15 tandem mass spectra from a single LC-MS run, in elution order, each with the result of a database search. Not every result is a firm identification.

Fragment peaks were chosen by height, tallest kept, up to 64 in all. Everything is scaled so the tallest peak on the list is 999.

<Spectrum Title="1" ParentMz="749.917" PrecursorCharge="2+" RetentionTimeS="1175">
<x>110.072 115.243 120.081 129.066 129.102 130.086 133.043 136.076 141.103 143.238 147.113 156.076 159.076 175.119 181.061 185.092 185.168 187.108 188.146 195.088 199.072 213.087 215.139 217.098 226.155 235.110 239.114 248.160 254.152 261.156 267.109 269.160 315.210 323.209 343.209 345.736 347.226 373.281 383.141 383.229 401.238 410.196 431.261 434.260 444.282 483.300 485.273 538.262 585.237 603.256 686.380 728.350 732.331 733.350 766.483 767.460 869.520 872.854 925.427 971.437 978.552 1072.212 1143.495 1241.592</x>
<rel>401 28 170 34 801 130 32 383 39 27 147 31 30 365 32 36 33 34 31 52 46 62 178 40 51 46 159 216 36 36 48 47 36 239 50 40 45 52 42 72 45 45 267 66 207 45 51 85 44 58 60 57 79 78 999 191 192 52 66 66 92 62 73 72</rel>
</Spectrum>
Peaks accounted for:
- imm(F), 120.081
- y1-H2O, 129.102
- y1-NH3, 130.086
- y1, 147.113
- b2-H2O, 217.098
- b2, 235.110
- y2, 248.160
- internal PPK, 323.209
- y3, 347.226
- y4, 444.282
- b7, 733.350
- y7, 766.483
- y9, 978.552
Interpretation: FSASKPDPPKPVTK (confidence 0.99)
Mods: none | Molecular formula: C69H111N17O20 | Intensity explained: 43% | Neutral mass: 1497.819 Da | Order not fixed by the main ion series: F1-S2, A3-K5, P6-D7, P8-K10

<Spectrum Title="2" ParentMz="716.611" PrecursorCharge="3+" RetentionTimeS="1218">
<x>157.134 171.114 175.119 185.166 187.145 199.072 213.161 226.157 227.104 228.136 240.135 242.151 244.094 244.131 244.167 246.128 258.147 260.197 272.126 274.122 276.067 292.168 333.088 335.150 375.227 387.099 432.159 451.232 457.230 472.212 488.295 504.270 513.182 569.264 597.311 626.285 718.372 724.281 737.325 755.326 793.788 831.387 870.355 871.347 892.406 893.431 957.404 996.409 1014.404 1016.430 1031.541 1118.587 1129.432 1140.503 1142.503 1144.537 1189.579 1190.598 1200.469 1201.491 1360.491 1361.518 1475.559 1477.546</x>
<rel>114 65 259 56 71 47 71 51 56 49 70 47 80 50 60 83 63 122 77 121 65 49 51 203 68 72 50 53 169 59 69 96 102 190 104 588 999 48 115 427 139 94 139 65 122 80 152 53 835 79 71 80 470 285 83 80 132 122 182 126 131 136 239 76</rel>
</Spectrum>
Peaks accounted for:
- y1, 175.119
- internal VQ, 228.136
- internal QD, 244.094
- a2, 246.128
- internal N[Deamidated]GV, 272.126
- b2, 274.122
- internal C[Carbamidomethyl]N[Deamidated], 276.067
- internal C[Carbamidomethyl]N[Deamidated]G, 333.088
- y2, 335.150
- y3, 472.212
- y4, 569.264
- y5, 626.285
- y6-H2O, 737.325
- y6, 755.326
- y14-NH3++, 793.788
- y7, 870.355
- y16-H2O++, 871.347
- y9, 1014.404
- y10, 1129.432
- y11, 1200.469
- y12, 1360.491
Interpretation: LC[Carbamidomethyl]N[Deamidated]GVQDC[Carbamidomethyl]ADGSDEGPHC[Carbamidomethyl]R (confidence 0.85)
Mods: carbamidomethylation on C2, deamidation on N3, carbamidomethylation on C8 and carbamidomethylation on C18 | Molecular formula: C81H126N28O35S3 | Intensity explained: 47% | Neutral mass: 2146.811 Da | Order not fixed by the main ion series: L1-C2, N3-D7, G11-S12

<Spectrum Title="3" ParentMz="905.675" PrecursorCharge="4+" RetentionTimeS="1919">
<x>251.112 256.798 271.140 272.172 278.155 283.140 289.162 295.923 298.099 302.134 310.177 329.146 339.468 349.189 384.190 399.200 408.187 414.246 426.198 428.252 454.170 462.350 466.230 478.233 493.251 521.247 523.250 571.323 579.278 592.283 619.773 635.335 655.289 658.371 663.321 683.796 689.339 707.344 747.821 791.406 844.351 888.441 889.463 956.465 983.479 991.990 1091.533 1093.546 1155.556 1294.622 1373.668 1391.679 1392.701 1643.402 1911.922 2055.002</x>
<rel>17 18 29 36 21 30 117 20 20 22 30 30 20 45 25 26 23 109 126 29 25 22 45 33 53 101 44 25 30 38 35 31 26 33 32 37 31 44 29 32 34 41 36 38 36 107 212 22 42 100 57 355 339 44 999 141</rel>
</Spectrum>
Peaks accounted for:
- internal AGAA, 271.140
- y2, 278.155
- internal TEA, 302.134
- b4, 329.146
- y3, 349.189
- internal PASQ, 384.190
- b5-H2O, 408.187
- b5, 426.198
- y4, 478.233
- internal PASQH, 521.247
- b6, 523.250
- y5, 579.278
- y6-H2O, 689.339
- b8, 707.344
- y19++, 956.465
- y20-NH3++, 983.479
- y20++, 991.990
- y23++, 1091.533
- y25++, 1155.556
- y13, 1294.622
- y14-H2O, 1373.668
- y14, 1391.679
- y19, 1911.922
Interpretation: SSGPPPPSGSSGNEAGAGAAAPASQHPTTGTGAVQTEAMK as its M+1 isotope (confidence 0.90)
Mods: none | Molecular formula: C148H236N46O58S | Intensity explained: 62% | Organism: Ovis aries | Neutral mass: 3618.671 Da (M+1 peak) | Order not fixed by the main ion series: S1-P4, P7-S8, G9-A15, G16-A17, G18-A20, P22-H26, T28-Q35, M39-K40

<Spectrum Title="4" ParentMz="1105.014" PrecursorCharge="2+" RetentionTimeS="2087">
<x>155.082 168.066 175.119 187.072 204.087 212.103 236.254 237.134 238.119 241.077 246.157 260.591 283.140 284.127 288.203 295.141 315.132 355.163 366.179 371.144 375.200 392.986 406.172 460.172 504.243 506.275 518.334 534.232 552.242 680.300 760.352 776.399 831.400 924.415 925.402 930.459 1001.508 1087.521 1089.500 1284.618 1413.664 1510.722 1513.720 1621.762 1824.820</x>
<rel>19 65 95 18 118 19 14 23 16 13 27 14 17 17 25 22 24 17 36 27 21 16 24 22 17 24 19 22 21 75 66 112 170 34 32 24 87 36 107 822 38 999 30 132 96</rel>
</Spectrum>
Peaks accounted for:
- b2, 155.082
- y1, 175.119
- internal GE, 187.072
- b3, 212.103
- y2, 246.157
- internal EPG, 284.127
- b4-H2O, 295.141
- internal GEQ, 315.132
- internal EQP, 355.163
- b5-H2O, 366.179
- y3, 375.200
- y4, 504.243
- b7-H2O, 552.242
- b8-H2O, 680.300
- y8, 760.352
- y9, 831.400
- b10, 924.415
- y10, 930.459
- y11, 1001.508
- y14, 1284.618
- y15, 1413.664
- y16, 1510.722
- y17-NH3, 1621.762
- y19, 1824.820
Interpretation: GPGTAGEQPEPGEAVAGGAAEEAR as its M+1 isotope (confidence 0.99)
Mods: none | Molecular formula: C90H142N28O37 | Intensity explained: 79% | Neutral mass: 2208.013 Da (M+1 peak) | Order not fixed by the main ion series: G1-P2, T4-A5, G6-Q8, P11-E13, G17-A20

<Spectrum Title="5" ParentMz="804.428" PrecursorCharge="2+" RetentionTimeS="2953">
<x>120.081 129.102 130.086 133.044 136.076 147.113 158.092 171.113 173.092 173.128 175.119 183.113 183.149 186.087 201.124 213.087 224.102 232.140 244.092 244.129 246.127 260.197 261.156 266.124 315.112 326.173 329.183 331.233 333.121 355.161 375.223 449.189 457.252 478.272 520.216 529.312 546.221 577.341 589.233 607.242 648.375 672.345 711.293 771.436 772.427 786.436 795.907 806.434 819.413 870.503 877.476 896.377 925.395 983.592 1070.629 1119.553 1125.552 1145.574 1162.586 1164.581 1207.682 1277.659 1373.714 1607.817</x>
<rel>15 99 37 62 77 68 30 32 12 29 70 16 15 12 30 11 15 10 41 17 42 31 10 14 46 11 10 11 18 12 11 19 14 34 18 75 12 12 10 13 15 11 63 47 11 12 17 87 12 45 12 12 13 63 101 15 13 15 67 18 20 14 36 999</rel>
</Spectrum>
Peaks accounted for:
- y1-NH3, 158.092
- y1, 175.119
- b5-H2O, 520.216
- y5, 529.312
- b6-H2O, 607.242
- y7, 771.436
- precursor-NH3++, 795.907
- y8, 870.503
- y9, 983.592
- y10, 1070.629
- y11, 1207.682
Interpretation: EN[Deamidated]GVHSLVIEPVSAR (confidence 0.60) / ENGVHSLVIEPVSAR as its M+1 isotope (confidence 0.25)
Deamidation and a 13C precursor both add about 1 Da.
Neutral mass: 1606.841 Da

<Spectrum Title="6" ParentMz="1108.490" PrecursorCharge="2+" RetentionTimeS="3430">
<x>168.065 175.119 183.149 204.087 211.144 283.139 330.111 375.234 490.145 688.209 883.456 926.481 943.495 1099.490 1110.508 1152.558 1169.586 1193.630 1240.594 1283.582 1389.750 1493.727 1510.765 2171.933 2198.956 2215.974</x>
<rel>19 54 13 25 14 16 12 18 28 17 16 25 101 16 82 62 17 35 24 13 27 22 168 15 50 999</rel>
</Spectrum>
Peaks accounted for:
- y1, 175.119
- b3, 330.111
- y3, 375.234
- b4, 490.145
- b6-H2O, 688.209
- y8, 943.495
- precursor-H2O++, 1099.490
- y10-NH3, 1152.558
- y10, 1169.586
- y13-NH3, 1493.727
- y13, 1510.765
- precursor, 2215.974
Interpretation: C[Pyro-carbamidomethyl]SVC[Carbamidomethyl]SEPIMPEPGREETVR (confidence 0.40)
Neutral mass: 2214.965 Da

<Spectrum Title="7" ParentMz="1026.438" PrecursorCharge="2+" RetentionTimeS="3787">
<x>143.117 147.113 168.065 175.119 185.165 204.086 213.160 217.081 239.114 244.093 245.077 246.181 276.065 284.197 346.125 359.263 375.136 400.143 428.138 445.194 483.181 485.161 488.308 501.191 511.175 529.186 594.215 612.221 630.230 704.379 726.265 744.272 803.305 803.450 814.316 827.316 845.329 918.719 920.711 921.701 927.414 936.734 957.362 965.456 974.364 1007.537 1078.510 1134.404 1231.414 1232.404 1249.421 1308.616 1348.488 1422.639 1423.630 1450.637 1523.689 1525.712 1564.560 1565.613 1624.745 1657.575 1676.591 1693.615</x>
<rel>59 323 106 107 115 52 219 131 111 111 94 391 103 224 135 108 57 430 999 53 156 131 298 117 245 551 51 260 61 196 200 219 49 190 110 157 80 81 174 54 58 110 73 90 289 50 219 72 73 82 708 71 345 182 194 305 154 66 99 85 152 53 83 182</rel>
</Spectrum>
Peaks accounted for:
- y1, 147.113
- internal IV-CO, 185.165
- internal IV, 213.160
- internal TD, 217.081
- internal HT, 239.114
- internal DE, 245.077
- y2, 246.181
- internal C[Carbamidomethyl]D, 276.065
- internal TDE, 346.125
- y3, 359.263
- a3, 400.143
- b3, 428.138
- internal VTDE, 445.194
- y4, 488.308
- a4, 501.191
- b4-H2O, 511.175
- b4, 529.186
- b5-H2O, 612.221
- b5, 630.230
- y6, 704.379
- b6-H2O, 726.265
- b6, 744.272
- y7, 803.450
- b7-H2O, 827.316
- b7, 845.329
- b8, 974.364
- y9, 1078.510
- b9, 1134.404
- b10-H2O, 1231.414
- b10-NH3, 1232.404
- b10, 1249.421
- y11, 1308.616
- b11, 1348.488
- y12, 1422.639
- y12 iso1, 1423.630
- y13, 1523.689
- b13, 1564.560
- y14, 1624.745
- b14-NH3, 1676.591
- b14, 1693.615
Interpretation: C[Pyro-carbamidomethyl]FHTTNTEC[Carbamidomethyl]DVTDEIVK (confidence 0.70)
Neutral mass: 2050.861 Da

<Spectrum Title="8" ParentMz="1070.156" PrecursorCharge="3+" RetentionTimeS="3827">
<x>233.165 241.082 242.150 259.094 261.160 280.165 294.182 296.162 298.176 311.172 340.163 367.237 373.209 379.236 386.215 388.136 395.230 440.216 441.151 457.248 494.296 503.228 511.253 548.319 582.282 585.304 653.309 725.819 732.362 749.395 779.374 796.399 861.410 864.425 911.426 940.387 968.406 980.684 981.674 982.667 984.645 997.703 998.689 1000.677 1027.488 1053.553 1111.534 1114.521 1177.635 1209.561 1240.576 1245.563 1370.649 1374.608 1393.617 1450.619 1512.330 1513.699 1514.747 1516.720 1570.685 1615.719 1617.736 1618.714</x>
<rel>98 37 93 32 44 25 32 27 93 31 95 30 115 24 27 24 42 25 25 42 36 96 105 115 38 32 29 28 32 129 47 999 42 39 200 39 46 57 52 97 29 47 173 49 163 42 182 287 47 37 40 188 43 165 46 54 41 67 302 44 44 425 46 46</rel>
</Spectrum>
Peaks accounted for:
- b2, 242.150
- y2, 294.182
- b3-H2O, 311.172
- internal PNQ, 340.163
- internal EEE, 388.136
- b4-NH3, 440.216
- internal PNQY, 503.228
- b5-NH3, 511.253
- y4, 585.304
- b15-NH3++, 725.819
- y6-NH3, 779.374
- y6, 796.399
- y15-H2O++, 861.410
- y7, 911.426
- y9, 1111.534
- y10, 1240.576
- b25-H2O++, 1245.563
- b15-NH3, 1450.619
Interpretation: QLSQAAATNHSADDGVAAEEESLDPNQYFK as its M+2 isotope (confidence 0.75) / QLSQ[Deamidated]AAATNHSADDGVAAEEESLDPNQYFK as its M+1 isotope (confidence 0.10) / QLSQAAATN[Deamidated]HSADDGVAAEEESLDPNQYFK as its M+1 isotope (confidence 0.05)
Deamidation and a 13C precursor both add about 1 Da.
Neutral mass: 3207.446 Da (M+2 peak)

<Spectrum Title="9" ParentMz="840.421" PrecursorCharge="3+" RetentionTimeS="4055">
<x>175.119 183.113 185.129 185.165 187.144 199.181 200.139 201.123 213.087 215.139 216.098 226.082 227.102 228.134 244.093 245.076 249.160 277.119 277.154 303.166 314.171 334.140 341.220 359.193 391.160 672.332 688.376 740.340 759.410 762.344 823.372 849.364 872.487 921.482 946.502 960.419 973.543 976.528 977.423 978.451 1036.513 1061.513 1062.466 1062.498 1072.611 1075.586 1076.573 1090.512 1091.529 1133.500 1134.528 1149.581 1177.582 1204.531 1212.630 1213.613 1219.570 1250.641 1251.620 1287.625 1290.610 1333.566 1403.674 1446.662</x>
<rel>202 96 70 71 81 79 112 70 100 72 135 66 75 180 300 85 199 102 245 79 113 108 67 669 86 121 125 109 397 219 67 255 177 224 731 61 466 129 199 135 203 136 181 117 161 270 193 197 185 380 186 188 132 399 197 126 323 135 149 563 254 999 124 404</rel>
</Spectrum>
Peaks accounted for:
- y1, 175.119
- internal AEL, 314.171
- b6-NH3, 672.332
- y6, 688.376
- y7, 759.410
- y8, 872.487
- y9, 973.543
- b9, 1062.466
- y10, 1072.611
- b10, 1133.500
- b11, 1204.531
- b12, 1333.566
- b13, 1446.662
Interpretation: SPRPHNEEDAAELVTIAQAVNTR as its M+1 isotope (confidence 0.90)
Mods: none | Molecular formula: C105H172N34O38 | Intensity explained: 32% | Neutral mass: 2518.241 Da (M+1 peak) | Order not fixed by the main ion series: S1-D9, Q18-T22

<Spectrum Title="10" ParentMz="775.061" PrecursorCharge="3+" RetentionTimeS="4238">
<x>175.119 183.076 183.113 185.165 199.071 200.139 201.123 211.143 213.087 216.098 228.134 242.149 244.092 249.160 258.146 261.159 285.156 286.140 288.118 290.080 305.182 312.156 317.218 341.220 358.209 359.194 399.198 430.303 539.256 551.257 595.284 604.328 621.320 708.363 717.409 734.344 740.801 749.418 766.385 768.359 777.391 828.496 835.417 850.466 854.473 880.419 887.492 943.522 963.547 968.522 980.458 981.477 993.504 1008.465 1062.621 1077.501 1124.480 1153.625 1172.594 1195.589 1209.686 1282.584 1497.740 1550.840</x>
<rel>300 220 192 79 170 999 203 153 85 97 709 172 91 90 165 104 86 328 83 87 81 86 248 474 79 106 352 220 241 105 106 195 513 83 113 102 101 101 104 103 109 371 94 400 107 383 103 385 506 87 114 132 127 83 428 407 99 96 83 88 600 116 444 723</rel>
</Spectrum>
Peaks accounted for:
- a3, 258.146
- b3, 286.140
- y3, 317.218
- y4, 430.303
- y8, 828.496
- b8, 880.419
- b9, 993.504
- y11-NH3, 1153.625
- b11, 1282.584
Interpretation: N[Deamidated]GLLTEHNIC[Carbamidomethyl]EVNGQNVIGLK (confidence 0.85)
Mods: deamidation on N1 and carbamidomethylation on C10 | Molecular formula: C98H163N29O34S | Intensity explained: 15% | Neutral mass: 2322.161 Da | Order not fixed by the main ion series: N1-L3, L4-N8, C10-E11, V12-N13, G14-V17, G19-K21

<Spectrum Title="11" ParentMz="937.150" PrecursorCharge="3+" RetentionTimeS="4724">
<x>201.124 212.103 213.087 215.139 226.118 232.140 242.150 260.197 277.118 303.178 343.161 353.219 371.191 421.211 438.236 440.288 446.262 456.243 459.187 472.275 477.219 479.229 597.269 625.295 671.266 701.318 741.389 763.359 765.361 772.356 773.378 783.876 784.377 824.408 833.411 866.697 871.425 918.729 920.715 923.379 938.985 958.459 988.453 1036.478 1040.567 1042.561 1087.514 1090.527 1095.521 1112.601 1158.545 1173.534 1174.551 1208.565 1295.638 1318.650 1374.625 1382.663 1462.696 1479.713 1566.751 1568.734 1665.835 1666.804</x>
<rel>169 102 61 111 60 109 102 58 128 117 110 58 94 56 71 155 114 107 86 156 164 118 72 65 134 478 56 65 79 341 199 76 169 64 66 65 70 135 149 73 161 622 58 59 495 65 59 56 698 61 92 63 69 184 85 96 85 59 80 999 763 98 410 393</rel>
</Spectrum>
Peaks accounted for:
- internal SL, 201.124
- y2, 232.140
- b4-H2O, 343.161
- internal LAEG, 371.191
- b5-H2O, 456.243
- y6, 701.318
- y7, 772.356
- y15++, 783.876
- y15++ iso1, 784.377
- y16-H2O++, 824.408
- y16++, 833.411
- y8, 871.425
- y9, 958.459
- y10, 1095.521
- y12, 1295.638
- y13, 1382.663
- y14-NH3, 1462.696
- y14, 1479.713
- y15, 1566.751
Interpretation: TATSLAEGLSLVVSPSSIHSVAPENEGR as its M+1 isotope (confidence 0.90)
Mods: none | Molecular formula: C119H198N34O44 | Intensity explained: 49% | Neutral mass: 2808.428 Da (M+1 peak) | Order not fixed by the main ion series: T1-V12, S17-I18, P23-E26, G27-R28

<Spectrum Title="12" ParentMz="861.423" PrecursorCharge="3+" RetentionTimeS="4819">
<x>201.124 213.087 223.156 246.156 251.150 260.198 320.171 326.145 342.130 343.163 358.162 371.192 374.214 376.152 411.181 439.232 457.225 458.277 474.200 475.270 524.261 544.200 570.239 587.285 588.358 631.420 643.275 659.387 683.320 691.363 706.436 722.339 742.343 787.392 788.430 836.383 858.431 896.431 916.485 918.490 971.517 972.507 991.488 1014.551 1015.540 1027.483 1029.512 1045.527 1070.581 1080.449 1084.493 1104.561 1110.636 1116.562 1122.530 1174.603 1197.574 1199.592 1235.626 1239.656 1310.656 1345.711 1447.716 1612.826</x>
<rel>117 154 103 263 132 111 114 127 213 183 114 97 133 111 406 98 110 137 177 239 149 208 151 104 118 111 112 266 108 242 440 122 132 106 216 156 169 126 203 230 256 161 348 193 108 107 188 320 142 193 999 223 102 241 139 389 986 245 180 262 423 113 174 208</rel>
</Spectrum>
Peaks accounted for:
- y4, 374.214
- y5, 475.270
- y6, 588.358
- y7, 659.387
- y8, 788.430
- y9, 916.485
- y10, 1045.527
- y11, 1116.562
Interpretation: GGAGPAELLEEAGPSEAEQEAITAAGR as its M+1 isotope (confidence 0.90)
Mods: none | Molecular formula: C107H173N31O43 | Intensity explained: 13% | Organism: Ovis aries | Neutral mass: 2581.247 Da (M+1 peak) | Order not fixed by the main ion series: G1-E16, A24-R27

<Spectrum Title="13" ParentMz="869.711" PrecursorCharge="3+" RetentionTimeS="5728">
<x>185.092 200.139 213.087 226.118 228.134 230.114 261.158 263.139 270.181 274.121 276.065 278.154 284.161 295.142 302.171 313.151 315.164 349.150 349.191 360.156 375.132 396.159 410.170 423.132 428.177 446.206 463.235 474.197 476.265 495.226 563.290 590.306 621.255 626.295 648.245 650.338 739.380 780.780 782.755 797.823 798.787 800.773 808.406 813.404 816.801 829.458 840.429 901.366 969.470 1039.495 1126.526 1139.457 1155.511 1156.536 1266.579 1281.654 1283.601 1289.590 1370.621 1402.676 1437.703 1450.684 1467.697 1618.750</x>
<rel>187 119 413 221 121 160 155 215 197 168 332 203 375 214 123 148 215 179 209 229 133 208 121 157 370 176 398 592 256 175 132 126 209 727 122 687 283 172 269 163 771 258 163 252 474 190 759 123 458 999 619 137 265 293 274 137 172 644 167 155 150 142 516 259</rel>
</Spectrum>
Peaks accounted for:
- b3-H2O, 226.118
- y2, 278.154
- internal PSQ-H2O, 295.142
- internal PSQ, 313.151
- internal YNA, 349.150
- y3, 349.191
- internal DFP, 360.156
- internal VC[Carbamidomethyl]D, 375.132
- internal C[Carbamidomethyl]DF, 423.132
- internal PSQD, 428.177
- y4-NH3, 446.206
- y4, 463.235
- internal PDFN, 474.197
- y5, 626.295
- b6-H2O, 648.245
- y6, 739.380
- y7, 840.429
- y8, 969.470
- b10, 1139.457
- y11-NH3, 1266.579
- y11, 1283.601
- y12, 1370.621
- y13, 1467.697
Interpretation: GSVC[Carbamidomethyl]DFPDFNPSQDAETLYNAMK as its M+1 isotope (confidence 0.90)
Mods: carbamidomethylation on C4 | Molecular formula: C112H164N28O40S2 | Intensity explained: 38% | Neutral mass: 2606.111 Da (M+1 peak) | Order not fixed by the main ion series: G1-N10, Q13-A15, M22-K23

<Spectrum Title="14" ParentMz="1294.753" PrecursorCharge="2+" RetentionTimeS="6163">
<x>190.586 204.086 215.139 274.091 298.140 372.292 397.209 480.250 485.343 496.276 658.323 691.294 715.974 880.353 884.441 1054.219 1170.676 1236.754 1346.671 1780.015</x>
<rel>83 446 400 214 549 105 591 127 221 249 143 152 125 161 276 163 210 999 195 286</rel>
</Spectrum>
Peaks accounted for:
- b2, 215.139
- internal PAE, 298.140
- internal VPAE, 397.209
- y4, 485.343
- internal PAEVV, 496.276
- y11, 1236.754
Interpretation: TLVPAEVVSENVIPALELVEPIKK as its M+1 isotope (confidence 0.40) / TLVPAEVVSEN[Deamidated]VIPALELVEPIKK (confidence 0.20)
Deamidation and a 13C precursor both add about 1 Da.
Neutral mass: 2587.491 Da (M+1 peak)

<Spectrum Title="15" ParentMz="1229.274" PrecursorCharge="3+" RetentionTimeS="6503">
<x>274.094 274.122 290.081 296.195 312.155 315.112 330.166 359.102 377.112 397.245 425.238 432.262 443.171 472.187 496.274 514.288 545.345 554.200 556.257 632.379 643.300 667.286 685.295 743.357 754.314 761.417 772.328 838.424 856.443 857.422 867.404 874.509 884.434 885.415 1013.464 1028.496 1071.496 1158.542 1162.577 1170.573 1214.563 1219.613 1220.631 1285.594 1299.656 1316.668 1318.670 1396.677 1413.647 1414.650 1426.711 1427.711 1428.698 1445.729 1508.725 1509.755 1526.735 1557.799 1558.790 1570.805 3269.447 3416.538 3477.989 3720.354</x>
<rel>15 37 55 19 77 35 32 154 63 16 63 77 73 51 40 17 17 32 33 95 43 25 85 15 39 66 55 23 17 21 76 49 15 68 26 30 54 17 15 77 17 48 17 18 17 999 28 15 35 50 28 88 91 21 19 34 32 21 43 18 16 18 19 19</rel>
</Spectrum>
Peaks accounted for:
- internal LC[Carbamidomethyl], 274.122
- internal C[Carbamidomethyl]E, 290.081
- b3-H2O, 312.155
- internal PGC[Carbamidomethyl], 315.112
- b3, 330.166
- internal C[Carbamidomethyl]ES-H2O, 359.102
- internal C[Carbamidomethyl]ES, 377.112
- b4-H2O, 425.238
- y3, 432.262
- internal QPGC[Carbamidomethyl], 443.171
- b5-H2O, 496.274
- b5, 514.288
- y4, 545.345
- internal PGC[Carbamidomethyl]QL, 556.257
- y5, 632.379
- internal PGC[Carbamidomethyl]QLE, 685.295
- b8, 743.357
- y6, 761.417
- b9-H2O, 838.424
- b9, 856.443
- y7, 874.509
- b11, 1028.496
- b13, 1214.563
- y10, 1219.613
- b14, 1285.594
- y11-NH3, 1299.656
- y11, 1316.668
- b15, 1413.647
- b15 iso1, 1414.650
- y12-H2O, 1426.711
- y12-NH3, 1427.711
- b16-H2O, 1508.725
- b16, 1526.735
- y13, 1557.799
Interpretation: ELSLAGN[Deamidated]GLGDEGAQLLC[Carbamidomethyl]ESLLQPGC[Carbamidomethyl]QLESLWVK (confidence 0.95)
Mods: deamidation on N7, carbamidomethylation on C18 and carbamidomethylation on C26 | Molecular formula: C159H257N41O55S2 | Intensity explained: 72% | Neutral mass: 3684.800 Da | Order not fixed by the main ion series: E1-S3, L4-A5, G6-G8, G10-D11, E12-G13, L17-L21, L22-Q23, G25-Q27, W32-K34

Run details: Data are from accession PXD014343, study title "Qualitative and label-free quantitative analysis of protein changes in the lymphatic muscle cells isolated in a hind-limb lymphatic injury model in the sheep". The material is from Ovis aries. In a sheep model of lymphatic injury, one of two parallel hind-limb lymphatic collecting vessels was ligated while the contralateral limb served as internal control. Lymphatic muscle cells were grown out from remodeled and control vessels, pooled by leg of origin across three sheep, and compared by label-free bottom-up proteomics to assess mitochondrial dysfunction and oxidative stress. The proteins had been digested by trypsin. Which instrument? Q Exactive.